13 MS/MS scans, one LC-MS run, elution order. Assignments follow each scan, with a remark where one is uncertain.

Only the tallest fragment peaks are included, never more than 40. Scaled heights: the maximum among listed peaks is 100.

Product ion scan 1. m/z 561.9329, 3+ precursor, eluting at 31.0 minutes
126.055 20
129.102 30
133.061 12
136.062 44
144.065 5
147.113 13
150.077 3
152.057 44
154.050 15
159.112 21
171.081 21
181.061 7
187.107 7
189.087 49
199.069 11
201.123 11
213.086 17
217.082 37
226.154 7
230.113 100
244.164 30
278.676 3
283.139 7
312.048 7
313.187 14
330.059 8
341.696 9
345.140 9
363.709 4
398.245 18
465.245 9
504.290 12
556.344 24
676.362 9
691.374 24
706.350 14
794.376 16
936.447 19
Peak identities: y1+ at 147.113, y2+ at 244.164, y5+ at 556.344, y5++ at 278.676, b2+ at 217.082, y1-H2O+ at 129.102, y2-H2O+ at 226.154, y6-H3PO4++ at 313.187, y7-H3PO4++ at 363.709, b2-H2O+ at 199.069, a2+ at 189.087, int. ESQ at 345.140
Match: SESQESLVTS[Phospho]PSKPK, probability 0.85

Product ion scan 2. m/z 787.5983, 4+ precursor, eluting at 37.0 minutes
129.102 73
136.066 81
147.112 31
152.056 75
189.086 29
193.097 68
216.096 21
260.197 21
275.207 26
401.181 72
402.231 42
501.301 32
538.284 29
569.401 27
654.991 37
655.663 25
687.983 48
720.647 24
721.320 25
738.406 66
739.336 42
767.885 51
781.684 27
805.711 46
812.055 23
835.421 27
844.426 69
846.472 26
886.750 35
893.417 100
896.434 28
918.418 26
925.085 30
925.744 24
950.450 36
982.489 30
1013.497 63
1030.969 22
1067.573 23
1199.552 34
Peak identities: y1+ at 147.112, y2+ at 275.207, y4+ at 501.301, y9++ at 538.284, y14++ at 767.885, y19++ at 1013.497, y1-H2O+ at 129.102
Match: AS[Phospho]TNNESSNHSFGSLGSLSDKESETPEKK, probability 0.20; else ASTNNES[Phospho]SNHSFGSLGSLSDKESETPEKK, probability 0.15; else ASTNNESS[Phospho]NHSFGSLGSLSDKESETPEKK, probability 0.15; else AST[Phospho]NNESSNHSFGSLGSLSDKESETPEKK, probability 0.05
The peaks do not settle the modification site.

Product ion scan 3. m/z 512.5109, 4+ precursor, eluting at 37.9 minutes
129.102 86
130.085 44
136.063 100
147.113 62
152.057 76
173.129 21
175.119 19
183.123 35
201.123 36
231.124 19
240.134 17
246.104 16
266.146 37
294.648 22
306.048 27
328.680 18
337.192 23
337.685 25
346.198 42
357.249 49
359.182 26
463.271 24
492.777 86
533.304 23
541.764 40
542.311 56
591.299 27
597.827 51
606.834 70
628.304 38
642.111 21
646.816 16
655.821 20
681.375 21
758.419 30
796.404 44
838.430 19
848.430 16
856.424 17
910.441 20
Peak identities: y1+ at 147.113, y3+ at 357.249, y9++ at 541.764, y10++ at 591.299, y11++ at 655.821, y1-H2O+ at 129.102, y1-NH3+ at 130.085, y9-H3PO4++ at 492.777, y10-H3PO4++ at 542.311, y11-H3PO4++ at 606.834, y11-H2O++ at 646.816, b2-H2O+ at 240.134, b7-H2O+ at 848.430
Match: EKHQTLEVSLSRDS[Phospho]PLK, probability 0.60; else EKHQTLEVS[Phospho]LSRDSPLK, probability 0.15; else EKHQTLEVSLS[Phospho]RDSPLK, probability 0.15
The peaks do not settle the modification site.

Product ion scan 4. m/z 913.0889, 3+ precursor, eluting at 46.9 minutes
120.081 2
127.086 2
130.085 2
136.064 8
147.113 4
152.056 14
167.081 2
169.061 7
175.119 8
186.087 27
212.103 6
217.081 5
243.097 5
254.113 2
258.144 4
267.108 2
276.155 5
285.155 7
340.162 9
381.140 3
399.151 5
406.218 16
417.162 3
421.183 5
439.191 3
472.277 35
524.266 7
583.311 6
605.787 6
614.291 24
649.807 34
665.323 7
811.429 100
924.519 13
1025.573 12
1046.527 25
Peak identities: y1+ at 147.113, y2+ at 276.155, y4+ at 472.277, y7+ at 811.429, y7++ at 406.218, y8+ at 924.519, y9+ at 1025.573, b2+ at 186.087, b3+ at 285.155, y1-NH3+ at 130.085, y2-H2O+ at 258.144, y5-NH3+ at 583.311, b2-NH3+ at 169.061, int. PN at 212.103, int. SE at 217.081, int. PNQ at 340.162, int. SEEA at 417.162, int. PNQPVE at 665.323
Match: GQVSQETLSEEASS[Phospho]QATLPNQPVEK, probability 0.25; else GQVSQETLSEEAS[Phospho]SQATLPNQPVEK, probability 0.20; else GQVS[Phospho]QETLSEEASSQATLPNQPVEK, probability 0.15; else GQVSQETLS[Phospho]EEASSQATLPNQPVEK, probability 0.15
The peaks do not settle the modification site.

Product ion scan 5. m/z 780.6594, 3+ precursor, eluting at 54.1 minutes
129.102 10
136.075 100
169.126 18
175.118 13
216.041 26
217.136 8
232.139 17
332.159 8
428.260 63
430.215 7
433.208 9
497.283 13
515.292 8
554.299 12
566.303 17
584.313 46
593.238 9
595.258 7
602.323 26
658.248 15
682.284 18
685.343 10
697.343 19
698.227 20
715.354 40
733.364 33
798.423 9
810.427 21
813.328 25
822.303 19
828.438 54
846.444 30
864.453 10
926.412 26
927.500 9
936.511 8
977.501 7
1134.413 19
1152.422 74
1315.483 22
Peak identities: y1+ at 175.118, y2+ at 232.139, y4+ at 428.260, y5+ at 595.258, y6+ at 682.284, y7+ at 813.328, y8+ at 926.412, b3+ at 332.159, b4+ at 433.208, b5+ at 593.238, b8+ at 822.303, b11+ at 1152.422, b12+ at 1315.483, y5-H3PO4+ at 497.283, y6-H3PO4+ at 584.313, y7-H3PO4+ at 715.354, y8-H3PO4+ at 828.438, y9-H3PO4+ at 927.500, b11-H2O+ at 1134.413, imm. Y at 136.075
Match: APYTC[Carbamidomethyl]GGDSDQYVLMSS[Phospho]PVGR, probability 0.95

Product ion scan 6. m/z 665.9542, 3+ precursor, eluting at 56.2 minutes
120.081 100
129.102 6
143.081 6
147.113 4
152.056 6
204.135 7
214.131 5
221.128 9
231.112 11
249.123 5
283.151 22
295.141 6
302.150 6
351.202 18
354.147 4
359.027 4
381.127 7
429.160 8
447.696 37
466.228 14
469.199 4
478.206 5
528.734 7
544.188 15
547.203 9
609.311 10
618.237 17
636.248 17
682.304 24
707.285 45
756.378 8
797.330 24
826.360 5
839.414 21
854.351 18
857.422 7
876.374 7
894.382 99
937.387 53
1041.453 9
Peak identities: y1+ at 147.113, y2+ at 204.135, y3+ at 351.202, y4+ at 466.228, y6+ at 682.304, y7+ at 797.330, y8+ at 894.382, y8++ at 447.696, y9+ at 1041.453, b2+ at 214.131, b3+ at 381.127, b6+ at 636.248, b7+ at 707.285, b7++ at 354.147, b8+ at 854.351, b9++ at 478.206, y1-H2O+ at 129.102, y8-H2O+ at 876.374, b3-H3PO4+ at 283.151, b5-H2O+ at 547.203, b6-H2O+ at 618.237, b7-H3PO4+ at 609.311, b8-H3PO4+ at 756.378, b9-H3PO4+ at 857.422, b9-H2O+ at 937.387, b9-H2O++ at 469.199, a8+ at 826.360, int. AA at 143.081, int. FT-CO at 221.128, int. FT-H2O at 231.112, int. FT at 249.123, int. PDTD at 429.160, int. PDTDD at 544.188, imm. F at 120.081
Match: RGS[Phospho]PSAAFTFPDTDDFGK, probability 0.99

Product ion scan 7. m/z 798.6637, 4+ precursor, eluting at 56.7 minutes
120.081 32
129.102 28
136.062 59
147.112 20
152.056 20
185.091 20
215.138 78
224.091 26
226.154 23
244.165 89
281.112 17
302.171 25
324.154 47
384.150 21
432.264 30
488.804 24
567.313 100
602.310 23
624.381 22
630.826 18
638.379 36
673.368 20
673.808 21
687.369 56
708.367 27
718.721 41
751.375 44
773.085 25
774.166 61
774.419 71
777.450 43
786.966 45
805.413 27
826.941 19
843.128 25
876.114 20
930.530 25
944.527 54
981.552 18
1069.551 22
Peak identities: y1+ at 147.112, y2+ at 244.165, y5+ at 567.313, y7+ at 777.450, y9+ at 1069.551, b10++ at 602.310, b11++ at 630.826, b12++ at 687.369, b19+++ at 708.367, b20+++ at 751.375, y1-H2O+ at 129.102, y2-H2O+ at 226.154, b8-H3PO4++ at 432.264, b9-H3PO4++ at 488.804, b12-H3PO4++ at 638.379, b15-H3PO4++ at 786.966, b15-H2O++ at 826.941, b18-H3PO4++ at 944.527, prec-H3PO4++++ at 774.166, int. PS at 185.091, int. PPE at 324.154, prec-H3PO4++++ 13C at 774.419
Match: AVRPTRLS[Phospho]LEGLPSLPSMHEYPLPPEPK, probability 0.60; else AVRPT[Phospho]RLSLEGLPSLPSMHEYPLPPEPK, probability 0.30
The peaks do not settle the modification site.

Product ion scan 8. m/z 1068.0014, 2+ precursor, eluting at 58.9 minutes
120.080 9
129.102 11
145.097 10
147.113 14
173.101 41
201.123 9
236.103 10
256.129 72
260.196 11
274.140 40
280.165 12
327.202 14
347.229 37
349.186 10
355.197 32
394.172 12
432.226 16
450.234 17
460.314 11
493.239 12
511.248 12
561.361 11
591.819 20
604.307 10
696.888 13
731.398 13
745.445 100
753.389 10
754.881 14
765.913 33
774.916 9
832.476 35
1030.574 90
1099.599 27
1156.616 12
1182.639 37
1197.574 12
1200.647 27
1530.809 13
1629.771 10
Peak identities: y1+ at 147.113, y2+ at 260.196, y3+ at 347.229, y4+ at 460.314, y5+ at 561.361, y7+ at 745.445, y8+ at 832.476, y10+ at 1030.574, y11+ at 1197.574, y14++ at 754.881, b3+ at 274.140, y1-H2O+ at 129.102, y11-H3PO4+ at 1099.599, y12-H3PO4+ at 1200.647, b3-H2O+ at 256.129, b4-H2O+ at 355.197, a2+ at 145.097, int. TV at 201.123
Match: TATVSS[Phospho]PLTS[Phospho]PTSPSTLSLK, probability 0.65; else TATVS[Phospho]SPLTS[Phospho]PTSPSTLSLK, probability 0.30
The peaks do not settle the modification site.

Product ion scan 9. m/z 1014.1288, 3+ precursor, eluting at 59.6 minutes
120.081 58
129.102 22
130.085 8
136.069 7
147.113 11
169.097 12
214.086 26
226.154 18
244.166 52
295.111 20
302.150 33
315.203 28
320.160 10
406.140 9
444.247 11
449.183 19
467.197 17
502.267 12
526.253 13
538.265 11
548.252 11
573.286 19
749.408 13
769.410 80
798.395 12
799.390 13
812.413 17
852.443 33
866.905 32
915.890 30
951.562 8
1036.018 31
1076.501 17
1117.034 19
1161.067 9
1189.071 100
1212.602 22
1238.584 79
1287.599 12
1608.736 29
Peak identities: y1+ at 147.113, y2+ at 244.166, y3+ at 315.203, y4+ at 444.247, y5+ at 573.286, y7+ at 769.410, y22++ at 1287.599, b3+ at 320.160, b4+ at 467.197, y1-H2O+ at 129.102, y1-NH3+ at 130.085, y2-H2O+ at 226.154, y8-H3PO4+ at 852.443, y21-H3PO4++ at 1189.071, b3-H2O+ at 302.150, b4-H2O+ at 449.183, b5-CH4SO+ at 502.267, b5-H2O+ at 548.252, int. AP at 169.097, int. FM[Oxidation] at 295.111, int. PVEEA at 526.253, imm. F at 120.081
Match: ATFM[Oxidation]VGSYGPRPEEYEFLT[Phospho]PVEEAPK, probability 0.90

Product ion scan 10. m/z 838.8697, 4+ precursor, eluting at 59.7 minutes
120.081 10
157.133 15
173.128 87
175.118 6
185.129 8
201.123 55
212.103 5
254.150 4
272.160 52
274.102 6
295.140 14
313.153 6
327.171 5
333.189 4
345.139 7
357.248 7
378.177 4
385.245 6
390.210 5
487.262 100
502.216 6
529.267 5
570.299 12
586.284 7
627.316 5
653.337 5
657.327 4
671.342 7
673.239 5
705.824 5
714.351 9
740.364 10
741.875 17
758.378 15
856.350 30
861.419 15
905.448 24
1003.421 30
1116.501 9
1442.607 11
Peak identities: y1+ at 175.118, y3+ at 333.189, y4+ at 390.210, y5+ at 487.262, y8+ at 856.350, y9+ at 1003.421, y9++ at 502.216, y10+ at 1116.501, b2+ at 201.123, b3+ at 272.160, b4+ at 385.245, b14++ at 741.875, y6-H3PO4+ at 570.299, y7-H3PO4+ at 671.342, y8-H3PO4+ at 758.378, y9-H3PO4+ at 905.448, y14-H2O++ at 705.824, b3-H2O+ at 254.150, a2+ at 173.128, a4+ at 357.248, int. AI-CO at 157.133, int. AI at 185.129, int. PGG at 212.103, int. SDA at 274.102, int. PGGT at 313.153, int. SDAA at 345.139, int. PHDYC[Carbamidomethyl] at 673.239, imm. F at 120.081
Match: TVAISDAAQLPHDYC[Carbamidomethyl]TT[Phospho]PGGTLFSTT[Phospho]PGGTR, probability 0.45; else TVAISDAAQLPHDYC[Carbamidomethyl]TTPGGT[Phospho]LFSTT[Phospho]PGGTR, probability 0.20; else TVAISDAAQLPHDYC[Carbamidomethyl]T[Phospho]TPGGTLFSTT[Phospho]PGGTR, probability 0.10; else TVAIS[Phospho]DAAQLPHDYC[Carbamidomethyl]TTPGGTLFSTT[Phospho]PGGTR, probability 0.05
The peaks do not settle the modification site.

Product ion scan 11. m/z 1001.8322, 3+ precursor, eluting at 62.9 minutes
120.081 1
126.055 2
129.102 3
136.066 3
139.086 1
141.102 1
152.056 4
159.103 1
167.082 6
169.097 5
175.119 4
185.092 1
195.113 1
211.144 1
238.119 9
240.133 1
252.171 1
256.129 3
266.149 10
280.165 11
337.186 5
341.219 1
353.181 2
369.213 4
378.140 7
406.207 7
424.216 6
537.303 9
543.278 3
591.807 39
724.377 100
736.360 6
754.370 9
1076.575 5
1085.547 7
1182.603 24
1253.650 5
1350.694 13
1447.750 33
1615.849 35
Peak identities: y1+ at 175.119, y9+ at 1085.547, y9++ at 543.278, y10+ at 1182.603, y10++ at 591.807, y11+ at 1253.650, y12+ at 1350.694, y13+ at 1447.750, y13++ at 724.377, y15+ at 1615.849, y21++ at 1076.575, b3+ at 378.140, b2-H3PO4+ at 167.082, b3-H3PO4+ at 280.165, b4-H3PO4+ at 337.186, b5-H3PO4+ at 424.216, b9-H3PO4+ at 754.370, int. AP-CO at 141.102, int. AP at 169.097, int. PS at 185.092, int. PP at 195.113, int. PL at 211.144, int. SAP-H2O at 238.119, int. APA at 240.133, int. SAP at 256.129, int. PAP at 266.149, int. PAPS at 353.181, int. PSAL at 369.213, int. PAPSAL at 537.303, imm. F at 120.081
Match: S[Phospho]PLGSTASAPAPSALPAPPAPPVFHGMLER, probability 0.85

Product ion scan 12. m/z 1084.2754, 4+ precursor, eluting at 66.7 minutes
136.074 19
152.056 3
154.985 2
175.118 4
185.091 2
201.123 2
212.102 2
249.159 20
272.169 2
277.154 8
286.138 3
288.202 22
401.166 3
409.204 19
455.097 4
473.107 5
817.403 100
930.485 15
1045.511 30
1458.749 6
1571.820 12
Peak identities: y1+ at 175.118, y2+ at 288.202, y7+ at 817.403, y7++ at 409.204, y8+ at 930.485, y9+ at 1045.511, b2+ at 277.154, b13+ at 1458.749, b14+ at 1571.820, a2+ at 249.159, int. PS at 185.091, int. SL at 201.123, int. TPS at 286.138, int. DGLD at 401.166, imm. Y at 136.074
Match: LYSEVSLTIDHSLIPEERLS[Phospho]PTPSMQDGLDLPSETDLR, probability 0.35; else LYSEVSLTIDHSLIPEERLSPT[Phospho]PSMQDGLDLPSETDLR, probability 0.15; else LYSEVSLTIDHSLIPEERLSPTPS[Phospho]MQDGLDLPSETDLR, probability 0.10
The peaks do not settle the modification site.

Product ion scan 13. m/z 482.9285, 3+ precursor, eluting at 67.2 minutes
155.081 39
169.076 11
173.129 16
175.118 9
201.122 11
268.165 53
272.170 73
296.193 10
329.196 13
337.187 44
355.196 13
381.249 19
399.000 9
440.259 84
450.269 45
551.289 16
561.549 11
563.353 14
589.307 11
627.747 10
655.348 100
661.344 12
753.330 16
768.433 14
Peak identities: y1+ at 175.118, y2+ at 272.170, y6+ at 753.330, b2+ at 201.122, y4-H3PO4+ at 440.259, y6-H3PO4+ at 655.348, y7-H3PO4+ at 768.433, b3-H2O+ at 296.193, b6-H2O+ at 563.353, a2+ at 173.129, prec-H3PO4+++ at 450.269, int. PG at 155.081, int. LPG at 268.165, int. SLPG at 355.196, int. LPGL at 381.249
Match: LSLPGLLSQVS[Phospho]PR, probability 0.95

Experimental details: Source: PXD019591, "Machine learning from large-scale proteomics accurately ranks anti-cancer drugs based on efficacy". The sample is from Homo sapiens. Sample conditions: material: cancer cell line. The protease here was trypsin. Instrument: Q Exactive Plus.